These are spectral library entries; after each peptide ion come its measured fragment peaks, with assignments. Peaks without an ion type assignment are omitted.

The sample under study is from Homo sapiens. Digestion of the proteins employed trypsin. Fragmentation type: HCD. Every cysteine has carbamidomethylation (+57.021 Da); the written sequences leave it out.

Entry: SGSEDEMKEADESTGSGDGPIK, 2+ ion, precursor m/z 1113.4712
129.1020 20 y1-H2O+
147.1125 17 y1+
232.0923 11 b3+
245.0761 13 internal ED
357.2487 19 y3+
414.2701 100 y4+
458.1515 19 b5-H2O+
476.1624 24 b5+
586.3185 18 y6+
587.1948 28 b6-H2O+
605.2043 21 b6+
718.2325 13 b7-H2O+
730.3711 29 y8+
736.2420 11 b7+
811.3713 11 y16++
831.4162 20 y9+
918.4500 35 y10+
975.3699 19 b9-H2O+
993.3820 38 b9+
1047.4948 38 y11+
1064.4135 21 b10+
1162.5192 35 y12+
1179.4464 19 b11+
1233.5571 64 y13+
1308.4830 14 b12+
1344.5873 14 y14-H2O+
1362.6001 79 y14+
1395.5149 10 b13+
1490.6892 31 y15+
1621.7384 15 y16+
1812.6656 20 b18+
Assignment confidence: very high, 99%